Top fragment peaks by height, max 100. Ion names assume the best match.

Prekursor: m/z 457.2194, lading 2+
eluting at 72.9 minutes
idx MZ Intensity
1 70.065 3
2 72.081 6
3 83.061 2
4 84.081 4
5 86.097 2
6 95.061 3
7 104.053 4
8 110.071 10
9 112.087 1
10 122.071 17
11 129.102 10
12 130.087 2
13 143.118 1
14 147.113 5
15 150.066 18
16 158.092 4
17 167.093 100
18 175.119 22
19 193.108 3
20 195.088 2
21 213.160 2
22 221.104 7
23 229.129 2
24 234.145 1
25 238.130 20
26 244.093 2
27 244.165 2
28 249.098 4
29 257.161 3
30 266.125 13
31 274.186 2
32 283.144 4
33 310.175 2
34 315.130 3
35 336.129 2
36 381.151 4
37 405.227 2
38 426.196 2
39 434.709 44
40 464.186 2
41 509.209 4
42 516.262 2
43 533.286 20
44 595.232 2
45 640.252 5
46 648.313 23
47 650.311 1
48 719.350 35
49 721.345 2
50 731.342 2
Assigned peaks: [(175.119, "y1 +R"), (274.186, "y2 +V"), (405.227, "y3 +M"), (533.286, "y4 +Q"), (648.313, "y5 +D"), (719.350, "y6 +A"), (266.125, "b2 +H(+57.02)A"), (381.151, "b3 +D"), (509.209, "b4 +Q"), (640.252, "b5 +M"), (158.092, "y1-NH3"), (257.161, "y2-NH3"), (516.262, "y4-NH3"), (167.093, "a1"), (238.130, "a2"), (244.093, "internal-DQ"), (315.130, "internal-ADQ"), (72.081, "imm. V"), (104.053, "imm. M"), (110.071, "imm. H"), (112.087, "imm. R-NH3")]
Sequences that fit:
* H(+57.02)ADQMVR, probability 50%
* (+57.02)-HADQMVR, probability 40%
The doubt is over which residue is modified.
Protein match: Large ribosomal subunit protein uL1 (rplA, P56029)
Species: Helicobacter pylori

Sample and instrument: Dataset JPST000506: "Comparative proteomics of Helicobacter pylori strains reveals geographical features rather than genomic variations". Digestion was done with trypsin.